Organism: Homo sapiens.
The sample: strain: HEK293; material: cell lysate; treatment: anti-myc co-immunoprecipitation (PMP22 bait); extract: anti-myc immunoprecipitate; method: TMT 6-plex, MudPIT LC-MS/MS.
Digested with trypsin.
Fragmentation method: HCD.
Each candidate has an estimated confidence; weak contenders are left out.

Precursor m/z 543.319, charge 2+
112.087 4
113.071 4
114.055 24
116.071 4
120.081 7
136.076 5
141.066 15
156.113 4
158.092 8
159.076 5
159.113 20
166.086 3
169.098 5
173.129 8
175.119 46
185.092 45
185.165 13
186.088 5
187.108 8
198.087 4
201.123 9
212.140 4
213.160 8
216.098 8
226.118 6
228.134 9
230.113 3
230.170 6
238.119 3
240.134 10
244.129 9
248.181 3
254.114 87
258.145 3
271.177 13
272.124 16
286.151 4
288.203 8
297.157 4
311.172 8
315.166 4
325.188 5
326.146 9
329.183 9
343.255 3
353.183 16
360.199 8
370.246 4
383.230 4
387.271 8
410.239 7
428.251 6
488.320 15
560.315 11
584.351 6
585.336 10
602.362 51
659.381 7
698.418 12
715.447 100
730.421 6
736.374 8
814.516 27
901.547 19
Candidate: [Acetyl]-AASVLNTVLR (high)
Formula: C47H84N14O15
Monoisotopic mass: 1084.6241 Da
Backbone bonds with an ion: 9 of 9
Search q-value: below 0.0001
Species: Homo sapiens
Residues whose order the peaks leave open: none
Peak identities:
715.447,y6
254.114,b3-H2O
602.362,y5
175.119,y1
185.092,b2
814.516,y7
114.055,b1
159.113,internal-SV-CO
901.547,y8
353.183,b4-H2O
272.124,b3
141.066,internal-AS-H2O
488.320,y4
271.177,y2-NH3
185.165,internal-VL-CO
698.418,y6-NH3
240.134,internal-ASV-H2O
585.336,y5-NH3
329.183,internal-LNT
201.123,internal-TV
228.134,internal-LN
244.129,a3
158.092,y1-NH3
288.203,y2
213.160,internal-VL
311.172,internal-LNT-H2O
187.108,internal-SV
387.271,y3
173.129,internal-TV-CO
216.098,internal-NT
584.351,y5-H2O
428.251,internal-VLNT
159.076,internal-AS
169.098,internal-SV-H2O
198.087,internal-NT-H2O
297.157,internal-NTV-H2O
315.166,internal-NTV
370.246,y3-NH3
112.087,imm R-NH3
258.145,internal-ASV